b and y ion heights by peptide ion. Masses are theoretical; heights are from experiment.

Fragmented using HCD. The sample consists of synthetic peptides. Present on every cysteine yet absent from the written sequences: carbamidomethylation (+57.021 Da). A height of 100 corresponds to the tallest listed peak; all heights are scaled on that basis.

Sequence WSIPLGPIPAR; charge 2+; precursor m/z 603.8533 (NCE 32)
(820.504 100%) "y8"
(610.367 36%) "y6"
(410.756 31%) "y8++"
(274.119 17%) "b2"
(553.346 13%) "y5"
(723.451 11%) "y7"
(343.209 7%) "y3"
(467.298 5%) "y9++"
(1020.620 5%) "y10"
(933.588 4%) "y9"
(175.119 3%) "y1"
(387.203 1%) "b3"

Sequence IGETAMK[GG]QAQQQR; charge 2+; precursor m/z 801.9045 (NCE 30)
(758.390 100%) "y6"
(1000.528 88%) "y7"
(1131.569 73%) "y8"
(630.332 66%) "y5"
(559.295 41%) "y4"
(745.362 39%) "y12++"
(1202.606 37%) "y9"
(431.236 33%) "y3"
(652.330 25%) "y10++"
(303.178 22%) "y2"
(566.288 20%) "y8++"
(601.807 18%) "y9++"
(845.419 18%) "b7"
(175.119 16%) "y1"
(472.240 15%) "b5"
(1303.654 15%) "y10"
(300.155 13%) "b3"
(500.768 12%) "y7++"
(401.203 10%) "b4"
(171.113 9%) "b2"
(973.477 9%) "b8"
(1044.514 9%) "b9"
(716.852 8%) "y11++"
(603.281 6%) "b6"
(1172.573 6%) "b10"
(1300.631 4%) "b11"
(1428.690 3%) "b12"
(1432.696 3%) "y11"
(1489.718 3%) "y12"

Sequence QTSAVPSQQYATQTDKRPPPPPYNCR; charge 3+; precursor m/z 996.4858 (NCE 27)
(1251.103 100%) "y21++"
(487.251 13%) "b5"
(388.183 10%) "b4"
(691.362 7%) "y11++"
(1300.637 6%) "y22++"
(1379.672 6%) "y24++"
(230.114 4%) "b2"
(949.471 4%) "y16++"
(1202.577 4%) "y20++"
(1031.002 3%) "y17++"
(1097.520 3%) "y9"
(1336.156 3%) "y23++"
(1381.716 3%) "y11"
(549.263 1%) "y9++"
(913.952 1%) "y15++"

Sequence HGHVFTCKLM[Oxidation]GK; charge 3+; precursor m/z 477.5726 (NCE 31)
(431.215 100%) "b4"
(332.147 68%) "b3"
(195.088 63%) "b2"
(853.427 49%) "y7"
(464.254 41%) "y4"
(647.326 32%) "y11++"
(752.379 29%) "y6"
(147.113 28%) "y1"
(578.283 28%) "b5"
(289.645 25%) "b5++"
(204.134 23%) "y2"
(427.217 22%) "y7++"
(592.349 22%) "y5"
(351.170 19%) "y3"
(550.286 19%) "y9++"
(376.693 18%) "y6++"
(618.815 18%) "y10++"
(216.111 16%) "b4++"
(500.751 16%) "y8++"
(1000.495 15%) "y8"
(340.169 13%) "b6++"
(484.232 13%) "b8++"
(540.774 9%) "b9++"
(839.362 9%) "b7"
(166.577 8%) "b3++"
(679.331 8%) "b6"
(420.185 5%) "b7++"
(296.678 4%) "y5++"
(614.292 4%) "b10++"
(1099.564 3%) "y9"